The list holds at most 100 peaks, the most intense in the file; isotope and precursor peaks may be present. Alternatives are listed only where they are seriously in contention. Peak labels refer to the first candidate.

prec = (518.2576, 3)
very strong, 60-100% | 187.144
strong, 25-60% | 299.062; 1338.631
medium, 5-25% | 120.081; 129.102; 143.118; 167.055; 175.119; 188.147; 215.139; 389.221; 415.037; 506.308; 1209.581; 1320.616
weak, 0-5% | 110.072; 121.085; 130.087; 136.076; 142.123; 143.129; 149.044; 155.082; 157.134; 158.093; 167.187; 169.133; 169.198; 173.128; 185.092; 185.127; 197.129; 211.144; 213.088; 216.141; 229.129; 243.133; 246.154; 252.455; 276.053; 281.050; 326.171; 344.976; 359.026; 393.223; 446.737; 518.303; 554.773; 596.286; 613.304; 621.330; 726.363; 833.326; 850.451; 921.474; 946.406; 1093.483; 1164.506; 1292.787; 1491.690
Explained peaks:
175.119,y1 +R
246.154,y2 +A
393.223,y3 +F
506.308,y4 +L
621.330,y5 +D
389.221,y6++ +R
446.737,y7++ +D
554.773,y9++ +SE
1209.581,y10 +T
1338.631,y11 +E
726.363,y12++ +L
215.139,b2 +TL
158.093,y1-NH3
229.129,y2-NH3
596.286,y10-H2O++
1320.616,y11-H2O
197.129,b2-H2O
326.171,b3-H2O
187.144,a2
243.133,int(LE)
120.081,Imm-F
121.085,Imm-F isotope
188.147,a2 isotope
216.141,b2 isotope
Peptide candidates:
* TLETSEDRDLFAR, probability 99%
PTMs: none; Formula: C65H105N19O25; Calculated monoisotopic mass: 1551.7529 Da; Precursor error: -1.2 ppm; Intensity explained: 69%; Order taken from the database: S5-E6

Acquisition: The sample material stems from Verticillium dahliae JR2. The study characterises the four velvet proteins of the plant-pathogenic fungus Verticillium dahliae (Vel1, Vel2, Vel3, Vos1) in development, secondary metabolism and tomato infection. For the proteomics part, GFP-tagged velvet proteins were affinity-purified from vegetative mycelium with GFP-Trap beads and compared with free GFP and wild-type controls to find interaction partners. The proteins were cleaved with trypsin. The experiment used Q Exactive HF as its mass spectrometer. Processing: isotope clusters collapsed and converted to charge 1; other peaks left as measured.